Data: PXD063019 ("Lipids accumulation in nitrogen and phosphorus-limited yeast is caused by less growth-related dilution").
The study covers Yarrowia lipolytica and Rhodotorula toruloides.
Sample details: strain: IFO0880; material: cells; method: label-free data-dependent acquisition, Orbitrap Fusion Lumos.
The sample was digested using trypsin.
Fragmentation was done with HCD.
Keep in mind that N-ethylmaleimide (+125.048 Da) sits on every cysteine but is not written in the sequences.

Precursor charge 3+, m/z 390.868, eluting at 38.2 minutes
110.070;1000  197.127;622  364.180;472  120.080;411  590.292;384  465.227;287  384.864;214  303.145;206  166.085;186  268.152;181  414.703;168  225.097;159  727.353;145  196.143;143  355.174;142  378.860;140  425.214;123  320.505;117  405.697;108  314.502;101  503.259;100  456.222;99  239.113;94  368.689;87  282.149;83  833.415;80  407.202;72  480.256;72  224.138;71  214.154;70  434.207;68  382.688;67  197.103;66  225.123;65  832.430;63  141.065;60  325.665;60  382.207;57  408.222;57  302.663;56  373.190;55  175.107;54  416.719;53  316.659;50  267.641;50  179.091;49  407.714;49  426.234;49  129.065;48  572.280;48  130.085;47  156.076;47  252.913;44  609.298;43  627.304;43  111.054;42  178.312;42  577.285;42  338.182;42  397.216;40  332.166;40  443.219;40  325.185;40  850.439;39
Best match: QLTTHSLSHF, 99%
PTMs: none
Intensity explained: 64%
Cleavages seen: 7 of 9
Observed mass: 1169.582 Da
Specificity: one end was not made by the enzyme
Fragment ions:
110.070	imm. H
120.080	imm. F
166.085	y1
197.103	internal HS-CO
214.154	a2
224.138	b2-H2O
225.097	internal HS
225.123	b2-NH3
239.113	internal TH
282.149	b5-H2O++
303.145	y2
325.185	b3-H2O
325.665	b6-H2O++
338.182	internal HSL
355.174	y6-H2O++
364.180	y6++
382.207	b7-H2O++
384.864	precursor-H2O+++
405.697	y7-H2O++
414.703	y7++
425.214	internal HSLS
426.234	b4-H2O
456.222	y8-H2O++
465.227	y8++
503.259	y4
572.280	y5-H2O
590.292	y5
727.353	y6
850.439	b8-H2O